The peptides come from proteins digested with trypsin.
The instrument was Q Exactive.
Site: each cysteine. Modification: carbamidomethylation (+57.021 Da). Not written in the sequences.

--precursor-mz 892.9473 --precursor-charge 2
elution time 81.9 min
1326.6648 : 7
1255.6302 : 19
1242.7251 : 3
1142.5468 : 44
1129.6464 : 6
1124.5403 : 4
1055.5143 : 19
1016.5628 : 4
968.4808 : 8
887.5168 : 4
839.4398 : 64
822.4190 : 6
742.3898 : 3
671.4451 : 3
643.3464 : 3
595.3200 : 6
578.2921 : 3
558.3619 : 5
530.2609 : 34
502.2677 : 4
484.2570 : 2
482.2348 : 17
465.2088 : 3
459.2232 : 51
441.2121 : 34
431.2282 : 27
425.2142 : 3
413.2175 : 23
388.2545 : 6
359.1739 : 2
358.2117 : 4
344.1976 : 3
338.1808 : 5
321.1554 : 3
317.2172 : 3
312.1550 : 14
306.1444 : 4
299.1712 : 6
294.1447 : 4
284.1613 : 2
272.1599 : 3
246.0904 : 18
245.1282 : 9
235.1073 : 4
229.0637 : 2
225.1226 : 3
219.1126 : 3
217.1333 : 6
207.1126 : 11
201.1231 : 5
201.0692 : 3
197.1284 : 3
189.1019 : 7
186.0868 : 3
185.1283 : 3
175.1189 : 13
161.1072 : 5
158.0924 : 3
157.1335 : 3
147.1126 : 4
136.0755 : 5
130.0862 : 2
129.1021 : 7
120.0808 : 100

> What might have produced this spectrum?
* [-17.0265]-QLSFALSSEPFLGSYR: 0.99

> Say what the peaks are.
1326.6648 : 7 y12
1255.6302 : 19 y11
1242.7251 : 3 ?
1142.5468 : 44 y10
1129.6464 : 6 ?
1124.5403 : 4 y10-H2O
1055.5143 : 19 y9
1016.5628 : 4 ?
968.4808 : 8 y8
887.5168 : 4 ?
839.4398 : 64 y7
822.4190 : 6 y7-NH3
742.3898 : 3 y6
671.4451 : 3 ?
643.3464 : 3 b6
595.3200 : 6 y5
578.2921 : 3 y5-NH3
558.3619 : 5 ?
530.2609 : 34 b5
502.2677 : 4 a5
484.2570 : 2 ?
482.2348 : 17 y4
465.2088 : 3 y4-NH3
459.2232 : 51 b4
441.2121 : 34 b4-H2O
431.2282 : 27 a4
425.2142 : 3 y3
413.2175 : 23 ?
388.2545 : 6 ?
359.1739 : 2 ?
358.2117 : 4 internal PFL
344.1976 : 3 ?
338.1808 : 5 y2
321.1554 : 3 y2-NH3
317.2172 : 3 ?
312.1550 : 14 b3
306.1444 : 4 internal SFA
299.1712 : 6 ?
294.1447 : 4 b3-H2O
284.1613 : 2 a3
272.1599 : 3 internal ALS
246.0904 : 18 ?
245.1282 : 9 internal PF
235.1073 : 4 internal SF
229.0637 : 2 ?
225.1226 : 3 b2
219.1126 : 3 internal FA
217.1333 : 6 internal PF-CO
207.1126 : 11 b2-H2O
201.1231 : 5 internal LS
201.0692 : 3 ?
197.1284 : 3 a2
189.1019 : 7 ?
186.0868 : 3 ?
185.1283 : 3 internal AL
175.1189 : 13 y1
161.1072 : 5 ?
158.0924 : 3 y1-NH3
157.1335 : 3 internal AL-CO
147.1126 : 4 ?
136.0755 : 5 Y immonium
130.0862 : 2 ?
129.1021 : 7 ?
120.0808 : 100 F immonium
Likely co-fragmented peptide: MNIGQILESELGLAGLK (2+, m/z 893.49): y1 147.11, b2 246.09, y3 317.22, b3 359.17, y4 388.25, y6 558.36, y7 671.45, y9 887.52, y10 1016.56, y11 1129.65, y12 1242.73